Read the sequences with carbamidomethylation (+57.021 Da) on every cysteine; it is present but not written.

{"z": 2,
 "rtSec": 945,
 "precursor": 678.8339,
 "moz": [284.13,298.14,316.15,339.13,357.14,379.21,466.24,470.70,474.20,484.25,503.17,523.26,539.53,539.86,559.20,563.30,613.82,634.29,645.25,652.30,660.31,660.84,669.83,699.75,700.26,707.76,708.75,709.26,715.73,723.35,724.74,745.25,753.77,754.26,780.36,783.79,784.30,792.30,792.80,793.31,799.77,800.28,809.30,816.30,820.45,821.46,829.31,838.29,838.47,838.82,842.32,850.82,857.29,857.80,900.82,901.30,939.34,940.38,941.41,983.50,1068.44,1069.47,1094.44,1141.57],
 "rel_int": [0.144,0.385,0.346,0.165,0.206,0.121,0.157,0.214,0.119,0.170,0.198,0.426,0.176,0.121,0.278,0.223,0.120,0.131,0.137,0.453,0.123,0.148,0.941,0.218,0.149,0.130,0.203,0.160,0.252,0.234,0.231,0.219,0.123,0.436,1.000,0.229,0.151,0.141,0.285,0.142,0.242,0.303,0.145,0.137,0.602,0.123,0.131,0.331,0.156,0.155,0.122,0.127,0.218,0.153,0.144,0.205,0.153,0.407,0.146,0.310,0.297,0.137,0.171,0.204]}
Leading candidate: QSGTYGSITVESK
Confidence in the match: 90%
Next best: n/a
Chemical formula: C57H93N15O23
Mass error: -2.7 ppm
Matched intensity: 17%
Bond coverage: 4 of 12
Neutral mass: 1355.653 Da
Peak assignments:
357.14: b4-NH3
563.30: y5
669.83: prec-H2O++
820.45: y8
983.50: y9
1141.57: y11

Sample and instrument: Protein cleavage by trypsin. Instrument used: Orbitrap Exploris 480. Fragmentation used: HCD.